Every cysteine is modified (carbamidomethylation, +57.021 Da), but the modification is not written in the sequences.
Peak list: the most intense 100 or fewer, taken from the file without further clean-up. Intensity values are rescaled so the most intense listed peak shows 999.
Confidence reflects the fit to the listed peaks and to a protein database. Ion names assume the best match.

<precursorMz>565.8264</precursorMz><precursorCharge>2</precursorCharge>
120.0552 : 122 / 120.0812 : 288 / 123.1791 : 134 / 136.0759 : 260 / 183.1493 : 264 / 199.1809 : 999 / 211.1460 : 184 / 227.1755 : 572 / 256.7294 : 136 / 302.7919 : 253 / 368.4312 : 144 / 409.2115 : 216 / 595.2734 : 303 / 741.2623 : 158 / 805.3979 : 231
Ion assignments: y3 409.2115; y5 595.2734; y7 805.3979; b2 227.1755; a2 199.1809; internal PL-CO 183.1493; internal PL 211.1460; immonium F 120.0812
Shortlist:
1. LLVPLGEFDK (prob. 0.90)
Formula: C54H87N11O15; Protein's organism: Proteus mirabilis; Measured neutral mass: 1129.638 Da

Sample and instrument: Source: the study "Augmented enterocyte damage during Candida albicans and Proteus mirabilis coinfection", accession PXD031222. The study's record names Candida albicans and Proteus mirabilis HI4320. The protease here was trypsin. Instrument: Q Exactive HF.